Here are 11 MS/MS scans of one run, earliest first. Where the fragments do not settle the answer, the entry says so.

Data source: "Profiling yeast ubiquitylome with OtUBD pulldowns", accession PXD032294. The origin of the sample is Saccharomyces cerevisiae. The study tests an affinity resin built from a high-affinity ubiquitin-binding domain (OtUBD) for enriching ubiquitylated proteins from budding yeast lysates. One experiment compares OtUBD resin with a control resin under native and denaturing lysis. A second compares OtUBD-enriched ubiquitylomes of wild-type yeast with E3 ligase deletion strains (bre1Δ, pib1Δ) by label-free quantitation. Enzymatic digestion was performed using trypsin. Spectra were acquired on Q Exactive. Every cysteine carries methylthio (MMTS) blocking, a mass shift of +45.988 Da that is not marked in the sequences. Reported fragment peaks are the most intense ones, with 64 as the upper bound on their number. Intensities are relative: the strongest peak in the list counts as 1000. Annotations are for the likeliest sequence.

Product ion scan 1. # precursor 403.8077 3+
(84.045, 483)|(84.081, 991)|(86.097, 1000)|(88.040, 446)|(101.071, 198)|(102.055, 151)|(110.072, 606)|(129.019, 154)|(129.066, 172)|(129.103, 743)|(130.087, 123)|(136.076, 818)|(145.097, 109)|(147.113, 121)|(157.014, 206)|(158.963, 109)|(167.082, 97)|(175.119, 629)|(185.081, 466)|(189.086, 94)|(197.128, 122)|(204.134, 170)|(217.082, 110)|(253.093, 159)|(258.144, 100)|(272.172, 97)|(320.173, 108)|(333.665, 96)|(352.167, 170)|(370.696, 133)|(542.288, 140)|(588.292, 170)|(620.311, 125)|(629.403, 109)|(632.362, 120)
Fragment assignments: no assignments
First choice: not identified

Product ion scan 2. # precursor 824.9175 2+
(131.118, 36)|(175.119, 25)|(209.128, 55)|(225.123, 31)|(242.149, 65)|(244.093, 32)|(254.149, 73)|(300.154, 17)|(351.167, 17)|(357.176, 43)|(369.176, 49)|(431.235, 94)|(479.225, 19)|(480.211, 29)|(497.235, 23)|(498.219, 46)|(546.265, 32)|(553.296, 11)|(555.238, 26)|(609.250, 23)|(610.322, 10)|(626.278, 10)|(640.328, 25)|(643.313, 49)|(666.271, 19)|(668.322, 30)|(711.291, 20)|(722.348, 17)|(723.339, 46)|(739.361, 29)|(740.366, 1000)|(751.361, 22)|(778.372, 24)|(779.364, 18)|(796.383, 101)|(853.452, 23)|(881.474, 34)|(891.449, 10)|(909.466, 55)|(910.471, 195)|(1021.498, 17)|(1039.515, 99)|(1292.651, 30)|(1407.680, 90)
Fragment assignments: no assignments
First choice: unknown

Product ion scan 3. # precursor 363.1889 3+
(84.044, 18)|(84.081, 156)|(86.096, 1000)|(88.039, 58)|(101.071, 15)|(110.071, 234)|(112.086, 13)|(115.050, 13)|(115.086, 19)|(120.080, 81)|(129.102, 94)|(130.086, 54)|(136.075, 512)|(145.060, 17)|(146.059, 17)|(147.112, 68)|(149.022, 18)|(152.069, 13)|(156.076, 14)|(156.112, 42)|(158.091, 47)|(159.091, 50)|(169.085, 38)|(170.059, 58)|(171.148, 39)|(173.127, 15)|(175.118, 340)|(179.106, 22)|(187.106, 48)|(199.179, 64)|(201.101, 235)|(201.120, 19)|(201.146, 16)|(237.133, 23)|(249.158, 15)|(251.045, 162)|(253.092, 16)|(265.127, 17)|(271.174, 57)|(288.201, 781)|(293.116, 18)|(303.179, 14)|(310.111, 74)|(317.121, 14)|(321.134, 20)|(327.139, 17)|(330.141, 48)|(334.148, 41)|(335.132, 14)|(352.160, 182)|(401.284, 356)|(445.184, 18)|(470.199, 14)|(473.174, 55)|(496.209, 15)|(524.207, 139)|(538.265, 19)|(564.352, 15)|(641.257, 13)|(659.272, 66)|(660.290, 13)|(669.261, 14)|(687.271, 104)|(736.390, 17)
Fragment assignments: no assignments
First choice: unidentified

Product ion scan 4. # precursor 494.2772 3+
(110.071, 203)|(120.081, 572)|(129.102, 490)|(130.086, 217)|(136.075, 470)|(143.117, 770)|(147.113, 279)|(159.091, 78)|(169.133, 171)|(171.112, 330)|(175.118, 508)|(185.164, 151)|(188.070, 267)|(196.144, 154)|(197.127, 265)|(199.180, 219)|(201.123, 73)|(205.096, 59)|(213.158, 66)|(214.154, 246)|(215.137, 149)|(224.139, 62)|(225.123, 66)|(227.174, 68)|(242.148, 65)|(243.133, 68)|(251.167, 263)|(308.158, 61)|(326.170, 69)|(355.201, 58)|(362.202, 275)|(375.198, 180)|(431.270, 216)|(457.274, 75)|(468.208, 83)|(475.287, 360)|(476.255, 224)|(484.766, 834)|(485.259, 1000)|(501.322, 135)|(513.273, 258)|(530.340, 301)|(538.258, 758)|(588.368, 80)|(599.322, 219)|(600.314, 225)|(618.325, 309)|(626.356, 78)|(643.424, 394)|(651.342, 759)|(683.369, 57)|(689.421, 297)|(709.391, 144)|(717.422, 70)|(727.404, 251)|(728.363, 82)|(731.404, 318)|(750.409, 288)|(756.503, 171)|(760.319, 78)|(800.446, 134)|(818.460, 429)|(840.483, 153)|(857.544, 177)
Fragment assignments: no assignments
First choice: no reliable match

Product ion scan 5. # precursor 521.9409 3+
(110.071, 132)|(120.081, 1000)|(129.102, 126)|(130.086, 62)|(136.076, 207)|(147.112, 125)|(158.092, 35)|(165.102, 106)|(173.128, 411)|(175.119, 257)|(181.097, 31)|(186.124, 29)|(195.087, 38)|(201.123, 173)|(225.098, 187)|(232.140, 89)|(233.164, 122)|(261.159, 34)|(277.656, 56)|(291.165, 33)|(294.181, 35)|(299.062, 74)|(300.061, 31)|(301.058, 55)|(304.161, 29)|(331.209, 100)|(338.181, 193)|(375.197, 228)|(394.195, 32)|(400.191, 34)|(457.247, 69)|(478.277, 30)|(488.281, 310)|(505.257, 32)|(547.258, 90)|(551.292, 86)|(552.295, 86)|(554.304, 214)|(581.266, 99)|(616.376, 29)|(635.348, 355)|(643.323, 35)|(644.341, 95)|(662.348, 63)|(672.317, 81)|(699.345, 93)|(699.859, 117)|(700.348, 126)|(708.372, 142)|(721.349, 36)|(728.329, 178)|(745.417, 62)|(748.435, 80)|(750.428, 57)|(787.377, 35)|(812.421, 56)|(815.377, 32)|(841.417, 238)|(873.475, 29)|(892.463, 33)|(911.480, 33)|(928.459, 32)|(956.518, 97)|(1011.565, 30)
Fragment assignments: no assignments
First choice: no reliable match

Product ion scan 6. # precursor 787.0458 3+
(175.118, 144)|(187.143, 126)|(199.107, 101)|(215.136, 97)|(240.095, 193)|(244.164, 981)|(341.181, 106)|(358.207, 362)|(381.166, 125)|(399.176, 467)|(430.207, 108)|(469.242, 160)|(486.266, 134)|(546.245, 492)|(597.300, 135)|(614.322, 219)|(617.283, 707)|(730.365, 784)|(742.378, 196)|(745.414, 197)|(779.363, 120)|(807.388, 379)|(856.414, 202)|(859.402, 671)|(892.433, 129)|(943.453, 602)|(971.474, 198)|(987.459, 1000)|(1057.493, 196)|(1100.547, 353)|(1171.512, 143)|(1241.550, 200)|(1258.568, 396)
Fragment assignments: no assignments
First choice: unknown

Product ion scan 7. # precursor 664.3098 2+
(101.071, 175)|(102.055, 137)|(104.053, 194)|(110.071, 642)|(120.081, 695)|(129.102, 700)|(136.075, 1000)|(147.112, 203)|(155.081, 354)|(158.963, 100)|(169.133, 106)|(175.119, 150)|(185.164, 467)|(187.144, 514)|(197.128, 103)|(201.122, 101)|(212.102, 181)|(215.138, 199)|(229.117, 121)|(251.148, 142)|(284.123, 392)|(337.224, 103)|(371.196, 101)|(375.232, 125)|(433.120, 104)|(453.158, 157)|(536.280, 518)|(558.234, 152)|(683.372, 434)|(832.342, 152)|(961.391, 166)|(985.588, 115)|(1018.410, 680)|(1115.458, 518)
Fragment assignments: no assignments
First choice: no peptide assigned

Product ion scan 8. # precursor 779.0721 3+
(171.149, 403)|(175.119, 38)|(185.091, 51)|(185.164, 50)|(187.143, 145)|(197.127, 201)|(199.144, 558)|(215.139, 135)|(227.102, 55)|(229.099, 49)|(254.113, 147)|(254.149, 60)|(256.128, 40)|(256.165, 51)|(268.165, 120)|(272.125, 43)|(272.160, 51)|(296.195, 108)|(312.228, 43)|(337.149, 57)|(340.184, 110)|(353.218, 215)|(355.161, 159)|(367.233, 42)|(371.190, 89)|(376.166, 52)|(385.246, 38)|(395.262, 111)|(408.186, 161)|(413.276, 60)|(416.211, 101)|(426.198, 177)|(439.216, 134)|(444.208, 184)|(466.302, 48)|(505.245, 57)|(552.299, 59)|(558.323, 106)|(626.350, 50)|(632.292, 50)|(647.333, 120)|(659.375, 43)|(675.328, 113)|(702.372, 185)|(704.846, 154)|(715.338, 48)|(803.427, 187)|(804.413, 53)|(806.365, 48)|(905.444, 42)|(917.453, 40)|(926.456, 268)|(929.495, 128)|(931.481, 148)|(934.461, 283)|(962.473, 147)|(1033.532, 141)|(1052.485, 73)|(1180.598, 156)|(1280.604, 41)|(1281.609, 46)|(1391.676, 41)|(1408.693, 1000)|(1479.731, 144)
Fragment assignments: no assignments
First choice: no confident match

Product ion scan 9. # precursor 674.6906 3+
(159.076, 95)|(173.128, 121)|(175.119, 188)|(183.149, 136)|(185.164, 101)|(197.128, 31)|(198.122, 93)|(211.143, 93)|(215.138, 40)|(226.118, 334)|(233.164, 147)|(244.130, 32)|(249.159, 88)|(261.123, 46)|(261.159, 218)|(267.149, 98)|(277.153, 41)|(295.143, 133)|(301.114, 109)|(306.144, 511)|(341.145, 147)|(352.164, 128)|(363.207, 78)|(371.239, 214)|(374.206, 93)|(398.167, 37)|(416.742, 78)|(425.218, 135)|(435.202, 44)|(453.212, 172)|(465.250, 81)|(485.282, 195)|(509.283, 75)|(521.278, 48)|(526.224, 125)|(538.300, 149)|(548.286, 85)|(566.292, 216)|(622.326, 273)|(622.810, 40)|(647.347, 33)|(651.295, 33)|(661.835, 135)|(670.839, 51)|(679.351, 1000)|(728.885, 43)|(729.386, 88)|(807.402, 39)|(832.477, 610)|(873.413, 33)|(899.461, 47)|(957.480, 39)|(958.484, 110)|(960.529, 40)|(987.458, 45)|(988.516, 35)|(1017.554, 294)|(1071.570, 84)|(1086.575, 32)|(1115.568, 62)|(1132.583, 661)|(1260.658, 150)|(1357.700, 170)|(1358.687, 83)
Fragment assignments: no assignments
First choice: no reliable match

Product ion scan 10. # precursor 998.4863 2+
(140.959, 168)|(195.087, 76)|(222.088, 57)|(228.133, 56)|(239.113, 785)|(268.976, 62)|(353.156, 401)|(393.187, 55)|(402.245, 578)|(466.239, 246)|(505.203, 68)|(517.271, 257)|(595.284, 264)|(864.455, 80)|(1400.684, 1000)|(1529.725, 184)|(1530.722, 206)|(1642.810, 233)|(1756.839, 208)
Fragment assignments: no assignments
First choice: unidentified

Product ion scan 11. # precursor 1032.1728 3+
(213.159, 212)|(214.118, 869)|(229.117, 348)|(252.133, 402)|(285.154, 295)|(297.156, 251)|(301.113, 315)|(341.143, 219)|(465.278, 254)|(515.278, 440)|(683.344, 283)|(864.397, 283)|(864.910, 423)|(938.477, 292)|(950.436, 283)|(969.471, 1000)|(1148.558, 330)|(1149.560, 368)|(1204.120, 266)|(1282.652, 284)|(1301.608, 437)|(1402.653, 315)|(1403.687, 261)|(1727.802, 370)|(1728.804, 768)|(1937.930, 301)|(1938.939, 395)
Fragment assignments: 214.118 b2; 229.117 int. LD; 297.156 b3-H2O; 683.344 b7-H2O; 864.397 y16++; 969.471 y18++; 1301.608 y12; 1402.653 y13; 1727.802 y16; 1937.930 y18; 1938.939 y18 iso1
First choice: NVTADSILDDLPLPDLTHQSPTDTSDVSK [0.60]